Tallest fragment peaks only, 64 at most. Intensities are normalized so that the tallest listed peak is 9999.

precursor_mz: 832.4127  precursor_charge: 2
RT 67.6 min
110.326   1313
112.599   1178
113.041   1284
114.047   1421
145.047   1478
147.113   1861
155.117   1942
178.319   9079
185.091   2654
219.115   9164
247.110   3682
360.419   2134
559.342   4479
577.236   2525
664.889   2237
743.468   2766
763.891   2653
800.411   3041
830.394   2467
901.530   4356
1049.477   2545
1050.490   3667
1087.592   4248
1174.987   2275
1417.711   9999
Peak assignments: 147.113 -> y1 +K, 559.342 -> y5, 743.468 -> y7 +AI, 901.530 -> y9 +SA, 1087.592 -> y11 +DA, 1417.711 -> y14 +SNE, 247.110 -> b2 +M[Oxidation]V, 219.115 -> a2, 800.411 -> p-CH4SO 2+
Peptide matches: {"M[Oxidation]VSNEDASAAIGELIK": "probable"}
Modified residues: oxidation on M1
Theoretical neutral mass: 1662.8135 Da
Matched intensity: 52%
Protein: Short-chain dehydrogenase/reductase SDR family protein (FGENESH: predicted gene_1.637, A0A0K3CCB9)
Protein positions: 1-16
Observed mass: 1662.811 Da

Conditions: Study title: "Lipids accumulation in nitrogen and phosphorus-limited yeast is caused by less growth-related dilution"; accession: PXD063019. The study's record names Yarrowia lipolytica and Rhodotorula toruloides. Experimental condition: strain: IFO0880; material: cells; method: label-free data-dependent acquisition, Orbitrap Fusion Lumos. Digestion: trypsin. The fragmentation method was HCD.